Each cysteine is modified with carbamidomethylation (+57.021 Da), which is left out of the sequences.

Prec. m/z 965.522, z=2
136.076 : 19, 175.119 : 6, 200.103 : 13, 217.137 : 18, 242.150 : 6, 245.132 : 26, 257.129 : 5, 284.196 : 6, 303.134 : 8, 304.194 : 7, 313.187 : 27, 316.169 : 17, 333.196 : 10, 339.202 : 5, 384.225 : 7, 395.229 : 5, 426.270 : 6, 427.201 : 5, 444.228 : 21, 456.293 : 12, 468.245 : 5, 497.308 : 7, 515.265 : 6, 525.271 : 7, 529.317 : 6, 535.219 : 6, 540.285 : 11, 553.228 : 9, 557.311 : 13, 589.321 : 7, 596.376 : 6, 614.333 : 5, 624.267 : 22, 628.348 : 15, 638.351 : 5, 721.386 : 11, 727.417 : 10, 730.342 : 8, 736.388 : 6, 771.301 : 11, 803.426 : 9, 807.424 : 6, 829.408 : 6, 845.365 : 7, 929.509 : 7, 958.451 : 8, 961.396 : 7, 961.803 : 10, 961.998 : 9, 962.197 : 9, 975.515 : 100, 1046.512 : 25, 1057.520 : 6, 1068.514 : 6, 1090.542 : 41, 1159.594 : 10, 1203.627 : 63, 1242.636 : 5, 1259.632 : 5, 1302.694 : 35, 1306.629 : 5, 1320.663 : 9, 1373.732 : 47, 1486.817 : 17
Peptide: MLAQLAVLDPAAFS[Formyl]EVVK
ID confidence: probable, 85%
Modifications: formylation on S14
Monoisotopic mass: 1929.0281 Da
Share of listed intensity explained: 62%
Species: Synechocystis sp.
Precursor neutral mass: 1929.029 Da
Fragment assignments: y5 at 589.321, y6 at 736.388, y7 at 807.424, y9 at 975.515, y10 at 1090.542, y11 at 1203.627, y12 at 1302.694, y13 at 1373.732, y14 at 1486.817, b2 at 245.132, b3 at 316.169, b4 at 444.228, b5 at 557.311, b6 at 628.348, b7 at 727.417, b4-NH3 at 427.201, b5-NH3 at 540.285, a2 at 217.137, a5 at 529.317, int(AQ) at 200.103, int(QL) at 242.150, int(LAV) at 284.196, int(LAQ) at 313.187, int(AQLA) at 384.225, int(LAQL) at 426.270

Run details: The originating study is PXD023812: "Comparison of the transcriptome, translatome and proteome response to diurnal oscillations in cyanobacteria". The specimen is from Synechocystis sp. PCC 6803 substr. GT-I. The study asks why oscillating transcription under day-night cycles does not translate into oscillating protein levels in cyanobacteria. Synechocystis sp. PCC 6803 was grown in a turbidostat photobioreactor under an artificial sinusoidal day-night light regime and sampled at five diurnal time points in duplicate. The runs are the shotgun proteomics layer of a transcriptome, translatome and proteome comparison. Experimental condition: strain: PCC 6803 substrain GT-I; material: cells; medium: BG-11; setting: turbidostat photobioreactor, artificial day-night light regime, 7% CO2. Digestion protease: trypsin. Fragmentation by HCD; spectra measured on Q Exactive HF.